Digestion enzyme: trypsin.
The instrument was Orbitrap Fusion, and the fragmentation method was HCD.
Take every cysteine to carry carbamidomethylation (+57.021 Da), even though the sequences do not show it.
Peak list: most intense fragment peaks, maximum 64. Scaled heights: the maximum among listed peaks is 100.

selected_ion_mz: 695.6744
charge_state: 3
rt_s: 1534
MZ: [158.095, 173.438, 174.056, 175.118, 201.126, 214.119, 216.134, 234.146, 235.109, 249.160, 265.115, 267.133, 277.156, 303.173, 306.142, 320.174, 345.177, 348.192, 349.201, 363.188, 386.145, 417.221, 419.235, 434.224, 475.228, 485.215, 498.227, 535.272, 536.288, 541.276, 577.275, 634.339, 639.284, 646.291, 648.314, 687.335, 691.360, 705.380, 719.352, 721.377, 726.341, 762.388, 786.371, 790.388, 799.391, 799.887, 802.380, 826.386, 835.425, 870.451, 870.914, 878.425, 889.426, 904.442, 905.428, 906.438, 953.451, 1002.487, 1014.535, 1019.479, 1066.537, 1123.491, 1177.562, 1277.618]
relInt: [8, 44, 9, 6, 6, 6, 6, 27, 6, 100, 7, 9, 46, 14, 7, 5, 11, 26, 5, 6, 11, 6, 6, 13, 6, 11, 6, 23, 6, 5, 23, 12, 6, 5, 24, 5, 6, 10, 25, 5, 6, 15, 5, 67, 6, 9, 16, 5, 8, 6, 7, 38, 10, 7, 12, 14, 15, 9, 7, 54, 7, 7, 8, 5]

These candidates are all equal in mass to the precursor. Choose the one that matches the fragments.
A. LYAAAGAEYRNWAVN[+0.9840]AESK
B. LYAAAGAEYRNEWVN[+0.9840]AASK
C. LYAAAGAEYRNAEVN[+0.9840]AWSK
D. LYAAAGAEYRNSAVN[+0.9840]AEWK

Option: A; peptide: LYAAAGAEYRNWAVN[+0.9840]AESK.

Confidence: 98%
Fragment ions:
m/z 214.119: int(AAA)
m/z 216.134: y(2)-H2O
m/z 234.146: y(2)
m/z 235.109: int(YA)
m/z 249.160: a(2)
m/z 277.156: b(2)
m/z 320.174: int(YR)
m/z 345.177: y(3)-H2O
m/z 348.192: b(3)
m/z 363.188: y(3)
m/z 419.235: b(4)
m/z 434.224: y(4)
m/z 648.314: y(6)
m/z 719.352: y(7)
m/z 826.386: b(15)++
m/z 905.428: y(8)
m/z 1019.479: y(9)
m/z 1066.537: b(10)